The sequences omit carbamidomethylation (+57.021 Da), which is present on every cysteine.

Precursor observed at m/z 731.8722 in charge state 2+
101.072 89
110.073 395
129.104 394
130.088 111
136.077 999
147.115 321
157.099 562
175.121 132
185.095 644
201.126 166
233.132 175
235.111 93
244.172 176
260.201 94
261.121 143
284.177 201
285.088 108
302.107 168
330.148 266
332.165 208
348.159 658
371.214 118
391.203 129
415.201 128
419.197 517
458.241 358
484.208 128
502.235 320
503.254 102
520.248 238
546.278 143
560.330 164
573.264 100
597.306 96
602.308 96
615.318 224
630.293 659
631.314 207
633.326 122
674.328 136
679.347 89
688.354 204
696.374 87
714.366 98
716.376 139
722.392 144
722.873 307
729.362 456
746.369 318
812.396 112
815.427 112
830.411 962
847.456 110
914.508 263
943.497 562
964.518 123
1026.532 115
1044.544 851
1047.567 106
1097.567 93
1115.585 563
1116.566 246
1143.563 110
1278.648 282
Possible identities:
1. SPYATLTVGDSSHK [0.99]
Formula: C63H99N17O23 | Calculated mass: 1461.7100 Da | Share of listed intensity explained: 76% | Organism: Homo sapiens | Observed mass: 1461.730 Da | Termini: one end was not made by the enzyme | Stretches of unproven order: none
Peak annotations: immonium H at 110.073 | y1-H2O at 129.104 | y1-NH3 at 130.088 | immonium Y at 136.077 | y1 at 147.115 | a2 at 157.099 | b2 at 185.095 | internal TV at 201.126 | internal YA at 235.111 | y2 at 284.177 | b3-H2O at 330.148 | internal PYA at 332.165 | b3 at 348.159 | a4 at 391.203 | b4 at 419.197 | y4 at 458.241 | b5-H2O at 502.235 | b5 at 520.248 | y5 at 573.264 | b6-H2O at 615.318 | y6 at 630.293 | y12-NH3++ at 631.314 | b6 at 633.326 | y13-H2O++ at 679.347 | y13++ at 688.354 | b7-H2O at 716.376 | parent-H2O++ at 722.873 | y7 at 729.362 | y8-H2O at 812.396 | y8 at 830.411 | y9 at 943.497 | y10-H2O at 1026.532 | y10 at 1044.544 | y11-H2O at 1097.567 | y11 at 1115.585 | y12 at 1278.648

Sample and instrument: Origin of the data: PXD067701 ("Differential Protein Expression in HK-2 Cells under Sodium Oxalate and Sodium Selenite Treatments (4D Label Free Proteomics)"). Organism of origin: Homo sapiens. Digestion protease: trypsin. Fragmentation: HCD; instrument: Q Exactive.